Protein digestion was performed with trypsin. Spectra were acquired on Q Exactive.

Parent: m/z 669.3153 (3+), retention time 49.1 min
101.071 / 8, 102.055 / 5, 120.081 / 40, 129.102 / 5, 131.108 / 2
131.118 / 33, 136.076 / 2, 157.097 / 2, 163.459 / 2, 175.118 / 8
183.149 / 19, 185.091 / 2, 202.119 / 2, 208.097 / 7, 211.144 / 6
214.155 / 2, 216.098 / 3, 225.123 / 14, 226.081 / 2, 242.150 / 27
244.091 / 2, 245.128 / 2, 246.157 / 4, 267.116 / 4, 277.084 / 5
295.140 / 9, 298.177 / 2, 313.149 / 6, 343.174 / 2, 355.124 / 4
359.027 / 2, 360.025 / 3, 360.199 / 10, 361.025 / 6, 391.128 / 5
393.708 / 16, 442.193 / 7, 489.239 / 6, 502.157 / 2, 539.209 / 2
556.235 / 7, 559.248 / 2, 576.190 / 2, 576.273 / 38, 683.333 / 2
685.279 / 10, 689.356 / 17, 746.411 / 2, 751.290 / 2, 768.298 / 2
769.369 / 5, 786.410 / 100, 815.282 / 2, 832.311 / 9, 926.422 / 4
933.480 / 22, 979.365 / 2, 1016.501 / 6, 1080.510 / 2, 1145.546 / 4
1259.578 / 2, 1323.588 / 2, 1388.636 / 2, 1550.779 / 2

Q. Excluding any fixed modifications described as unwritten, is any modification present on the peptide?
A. Yes, as follows: oxidation on M9.

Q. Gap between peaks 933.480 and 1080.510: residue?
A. The gap comes to 147.030. The residue that fits is methionine (M) with oxidation, residue mass 147.035.

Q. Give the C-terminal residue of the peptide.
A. Residue: arginine (R).

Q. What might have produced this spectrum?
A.
* LQPSQENEM[Oxidation]FPISENAR [0.99]

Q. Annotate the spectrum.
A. 175.118 y1 | 246.157 y2 | 360.199 y3 | 489.239 y4 | 245.128 y4 2+ | 576.273 y5 | 689.356 y6 | 786.410 y7 | 393.708 y7 2+ | 933.480 y8 | 1080.510 y9 | 1323.588 y11 | 242.150 b2 | 683.333 b6 | 926.422 b8 | 343.174 y3-NH3 | 559.248 y5-NH3 | 1388.636 y12-CH4SO | 225.123 b2-NH3 | 214.155 a2 | 157.097 int(PS-CO) | 183.149 int(PI-CO) | 185.091 int(PS) | 211.144 int(PI) | 216.098 int(SQ) | 226.081 int(EN-H2O) | 244.091 int(EN) | 277.084 int(EM[Oxidation]) | 295.140 int(QPS-H2O) | 298.177 int(PIS) | 313.149 int(QPS) | 391.128 int(NEM[Oxidation]) | 442.193 int(PSQE) | 556.235 int(PSQEN) | 685.279 int(PSQENE) | 101.071 imm(Q) | 102.055 imm(E) | 120.081 imm(F)

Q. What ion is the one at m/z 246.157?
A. m/z 246.157 is labelled y2, which refers to the last 2 residues (AR), charge 1+.

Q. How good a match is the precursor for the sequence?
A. Expected m/z 669.3143; deviation +1.5 ppm.

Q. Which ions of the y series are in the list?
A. y1, y2, y3, y4, y5, y6, y7, y8, y9 and y11.

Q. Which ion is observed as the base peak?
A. Peak m/z 786.410 -> y7: the last 7 residues (PISENAR), charge 1+.